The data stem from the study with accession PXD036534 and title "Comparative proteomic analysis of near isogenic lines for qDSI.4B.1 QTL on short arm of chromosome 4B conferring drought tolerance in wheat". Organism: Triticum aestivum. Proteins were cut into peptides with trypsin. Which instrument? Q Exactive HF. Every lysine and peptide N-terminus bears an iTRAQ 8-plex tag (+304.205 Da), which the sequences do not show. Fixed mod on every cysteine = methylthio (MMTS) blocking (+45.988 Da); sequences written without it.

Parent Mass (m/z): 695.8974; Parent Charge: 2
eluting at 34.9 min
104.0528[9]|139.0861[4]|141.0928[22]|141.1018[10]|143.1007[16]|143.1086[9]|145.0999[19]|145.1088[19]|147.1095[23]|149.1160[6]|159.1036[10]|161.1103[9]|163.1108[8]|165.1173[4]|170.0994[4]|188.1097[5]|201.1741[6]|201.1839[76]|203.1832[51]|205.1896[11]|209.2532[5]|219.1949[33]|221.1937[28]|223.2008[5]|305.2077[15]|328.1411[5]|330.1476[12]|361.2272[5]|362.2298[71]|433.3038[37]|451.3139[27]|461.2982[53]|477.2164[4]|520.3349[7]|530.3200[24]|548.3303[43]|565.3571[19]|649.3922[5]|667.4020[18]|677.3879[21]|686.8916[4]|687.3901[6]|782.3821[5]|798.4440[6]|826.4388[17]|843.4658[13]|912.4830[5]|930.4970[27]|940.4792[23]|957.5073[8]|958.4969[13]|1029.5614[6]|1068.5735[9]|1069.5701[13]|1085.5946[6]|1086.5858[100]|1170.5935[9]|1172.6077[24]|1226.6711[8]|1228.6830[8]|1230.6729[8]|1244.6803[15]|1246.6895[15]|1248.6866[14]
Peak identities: 451.3139 is y1 +K | 565.3571 is y2 +N | 843.4658 is y4 +FM | 930.4970 is y5 +S | 1029.5614 is y6 +V | 362.2298 is b1 +G | 461.2982 is b2 +V | 548.3303 is b3 +S | 826.4388 is b5 +FM | 940.4792 is b6 +N | 912.4830 is y5-H2O | 530.3200 is b3-H2O | 677.3879 is b4-H2O | 433.3038 is a2 | 520.3349 is a3 | 798.4440 is a5 | 686.8916 is prec-H2O++ | 687.3901 is prec-NH3++ | 104.0528 is M immonium | 305.2077 is whole tag
Assignment: GVSFMNK, probable, 90%
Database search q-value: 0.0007
Precursor neutral mass: 1389.780 Da